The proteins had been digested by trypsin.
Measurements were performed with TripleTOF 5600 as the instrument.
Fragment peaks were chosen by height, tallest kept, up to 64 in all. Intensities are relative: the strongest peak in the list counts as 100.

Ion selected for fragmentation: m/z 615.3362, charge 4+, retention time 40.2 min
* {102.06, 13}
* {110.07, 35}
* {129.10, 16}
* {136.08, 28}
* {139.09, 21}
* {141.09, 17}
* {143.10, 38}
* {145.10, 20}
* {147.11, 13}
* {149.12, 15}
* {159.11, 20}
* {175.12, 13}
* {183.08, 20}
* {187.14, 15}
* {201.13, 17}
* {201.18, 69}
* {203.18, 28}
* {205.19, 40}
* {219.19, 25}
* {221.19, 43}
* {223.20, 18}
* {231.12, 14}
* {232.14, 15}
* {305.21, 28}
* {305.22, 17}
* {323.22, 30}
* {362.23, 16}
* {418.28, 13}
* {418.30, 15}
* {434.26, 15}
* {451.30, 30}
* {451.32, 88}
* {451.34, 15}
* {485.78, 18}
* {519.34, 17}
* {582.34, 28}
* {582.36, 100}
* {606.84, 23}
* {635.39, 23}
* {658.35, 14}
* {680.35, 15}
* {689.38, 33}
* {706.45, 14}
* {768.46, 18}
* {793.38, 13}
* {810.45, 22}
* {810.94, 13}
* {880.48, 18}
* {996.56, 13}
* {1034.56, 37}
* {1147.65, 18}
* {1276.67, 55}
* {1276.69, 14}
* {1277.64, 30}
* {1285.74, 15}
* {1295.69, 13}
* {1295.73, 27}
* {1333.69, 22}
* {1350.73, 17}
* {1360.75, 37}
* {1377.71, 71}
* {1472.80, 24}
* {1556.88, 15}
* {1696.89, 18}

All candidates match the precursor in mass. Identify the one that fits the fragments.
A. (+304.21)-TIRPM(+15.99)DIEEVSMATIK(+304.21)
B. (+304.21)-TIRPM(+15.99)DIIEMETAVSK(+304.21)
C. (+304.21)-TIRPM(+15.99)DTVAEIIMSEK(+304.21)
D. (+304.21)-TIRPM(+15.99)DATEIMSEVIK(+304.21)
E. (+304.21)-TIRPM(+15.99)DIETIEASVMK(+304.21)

Result: E, (+304.21)-TIRPM(+15.99)DIETIEASVMK(+304.21).

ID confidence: 90%
Assigned peaks:
m/z 582.36: y2
m/z 451.32: y1
m/z 1377.71: b9
m/z 1034.56: b6
m/z 689.38: b9^2
m/z 1472.80: b10-18
m/z 768.46: y4
m/z 880.48: b13-18^2
m/z 1147.65: b7
m/z 519.34: b2
m/z 680.35: b9-18^2
m/z 1276.69: b8
m/z 102.06: immonium E